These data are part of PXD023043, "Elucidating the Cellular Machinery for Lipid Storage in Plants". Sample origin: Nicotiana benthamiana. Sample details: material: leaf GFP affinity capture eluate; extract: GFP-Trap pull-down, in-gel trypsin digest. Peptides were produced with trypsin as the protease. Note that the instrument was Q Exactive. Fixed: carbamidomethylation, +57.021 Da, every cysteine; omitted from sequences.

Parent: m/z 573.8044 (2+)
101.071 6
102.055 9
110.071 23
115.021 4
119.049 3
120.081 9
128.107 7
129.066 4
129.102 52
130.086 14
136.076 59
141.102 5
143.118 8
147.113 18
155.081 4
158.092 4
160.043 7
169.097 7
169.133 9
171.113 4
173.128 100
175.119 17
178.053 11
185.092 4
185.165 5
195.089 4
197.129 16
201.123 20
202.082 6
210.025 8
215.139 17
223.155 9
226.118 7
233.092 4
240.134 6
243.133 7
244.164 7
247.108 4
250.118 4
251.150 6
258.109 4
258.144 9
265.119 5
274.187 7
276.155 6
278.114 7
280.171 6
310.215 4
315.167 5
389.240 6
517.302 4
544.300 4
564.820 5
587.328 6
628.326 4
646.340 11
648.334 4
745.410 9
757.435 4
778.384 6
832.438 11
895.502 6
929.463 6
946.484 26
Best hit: SINSVEQIEK
ID confidence: 99%
Close rivals: none
Mods: none
Chemical formula: C48H83N13O19
Theoretical neutral mass: 1145.5928 Da
Mass error: +1.2 ppm
Bonds covered: 8 of 9
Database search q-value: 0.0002
Observed mass: 1145.594 Da
Order not fixed by the main ion series: S1-I2
Peaks accounted for:
* 101.071 = immonium Q
* 102.055 = immonium E
* 129.102 = y1-H2O+
* 130.086 = y1-NH3+
* 147.113 = y1+
* 173.128 = a2+
* 201.123 = b2+
* 258.144 = y2-H2O+
* 276.155 = y2+
* 315.167 = b3+
* 389.240 = y3+
* 517.302 = y4+
* 628.326 = y5-H2O+
* 646.340 = y5+
* 745.410 = y6+
* 832.438 = y7+
* 929.463 = y8-NH3+
* 946.484 = y8+